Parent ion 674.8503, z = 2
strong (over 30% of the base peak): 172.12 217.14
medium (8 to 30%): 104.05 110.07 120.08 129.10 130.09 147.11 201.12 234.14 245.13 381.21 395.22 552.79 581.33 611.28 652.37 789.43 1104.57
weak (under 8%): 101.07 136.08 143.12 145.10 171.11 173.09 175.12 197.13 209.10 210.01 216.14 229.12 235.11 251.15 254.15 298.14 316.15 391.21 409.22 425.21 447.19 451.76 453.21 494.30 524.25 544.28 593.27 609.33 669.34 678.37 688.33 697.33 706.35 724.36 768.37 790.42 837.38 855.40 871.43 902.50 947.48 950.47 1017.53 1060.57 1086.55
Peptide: MISDLHASIFSK
Match confidence: 99%
Modifications: none
Calculated mass: 1347.6857 Da
Error: +0.3 ppm
Backbone bonds with an ion: 11 of 11
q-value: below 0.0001
Peak annotations: 104.05 M immonium, 110.07 H immonium, 120.08 F immonium, 129.10 y1-H2O, 130.09 y1-NH3, 147.11 y1, 201.12 int. IS, 209.10 int. HA, 216.14 y2-H2O, 217.14 a2, 229.12 int. DL, 234.14 y2, 235.11 int. FS, 245.13 b2, 251.15 int. LH, 298.14 int. ISD-H2O, 316.15 int. ISD, 381.21 y3, 395.22 y7(2+), 409.22 int. LHAS, 447.19 b4, 451.76 y8(2+), 453.21 int. SDLH, 494.30 y4, 544.28 y10-NH3(2+), 552.79 y10(2+), 581.33 y5, 609.33 y11(2+), 652.37 y6, 669.34 a6, 697.33 b6, 768.37 b7, 789.43 y7, 855.40 b8, 902.50 y8, 950.47 b9-H2O, 1017.53 y9, 1086.55 y10-H2O, 1104.57 y10

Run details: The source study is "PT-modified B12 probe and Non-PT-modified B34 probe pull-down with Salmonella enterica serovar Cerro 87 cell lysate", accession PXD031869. The origin of the sample is Salmonella enterica subsp. enterica serovar Cerro. Sample conditions: strain: Cerro 87; material: cell lysate pull-down; medium: LB; treatment: PT-modified DNA probe B12 pull-down. Proteins were subjected to digestion with trypsin. Acquisition was done on Q Exactive.